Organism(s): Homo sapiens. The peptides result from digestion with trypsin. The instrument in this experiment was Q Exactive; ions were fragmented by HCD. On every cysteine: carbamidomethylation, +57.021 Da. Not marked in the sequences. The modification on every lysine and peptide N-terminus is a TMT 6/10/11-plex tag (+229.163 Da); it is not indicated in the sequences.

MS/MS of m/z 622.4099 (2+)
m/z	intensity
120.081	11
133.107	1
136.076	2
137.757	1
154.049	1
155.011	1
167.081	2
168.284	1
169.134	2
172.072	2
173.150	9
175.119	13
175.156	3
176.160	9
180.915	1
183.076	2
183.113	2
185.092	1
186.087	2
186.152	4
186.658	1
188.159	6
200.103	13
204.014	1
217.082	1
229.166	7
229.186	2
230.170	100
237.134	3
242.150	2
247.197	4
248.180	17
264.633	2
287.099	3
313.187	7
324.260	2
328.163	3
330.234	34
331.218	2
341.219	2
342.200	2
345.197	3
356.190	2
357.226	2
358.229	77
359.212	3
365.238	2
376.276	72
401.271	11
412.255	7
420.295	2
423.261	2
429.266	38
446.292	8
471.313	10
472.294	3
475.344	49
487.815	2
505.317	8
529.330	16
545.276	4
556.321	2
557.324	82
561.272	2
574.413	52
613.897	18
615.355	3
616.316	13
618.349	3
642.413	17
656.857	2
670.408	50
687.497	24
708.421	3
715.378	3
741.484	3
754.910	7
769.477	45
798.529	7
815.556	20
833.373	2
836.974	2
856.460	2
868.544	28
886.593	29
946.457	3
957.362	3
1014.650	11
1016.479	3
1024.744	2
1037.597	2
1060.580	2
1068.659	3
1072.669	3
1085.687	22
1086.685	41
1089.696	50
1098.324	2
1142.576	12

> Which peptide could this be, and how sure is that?
QAQIVVK
Estimated confidence: very strong

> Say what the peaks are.
376.276,y1
475.344,y2
574.413,y3
687.497,y4
815.556,y5
886.593,y6
358.229,b1
429.266,b2
557.324,b3
670.408,b4
769.477,b5
868.544,b6
798.529,y5-NH3
330.234,a1
401.271,a2
529.330,a3
642.413,a4
741.484,a5
613.897,p-NH3²⁺
200.103,internal AQ
242.150,internal QI
313.187,internal AQI
341.219,internal QIV
412.255,internal AQIV
230.170,whole tag

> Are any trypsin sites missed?
Zero missed sites.

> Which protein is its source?
Coiled-coil domain-containing protein 43 (CCDC43, Q96MW1), residues 110 to 116.

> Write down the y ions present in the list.
y1, y2, y3, y4, y5 and y6.

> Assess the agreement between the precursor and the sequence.
With a calculated m/z of 622.4106, the error comes to -1.0 ppm.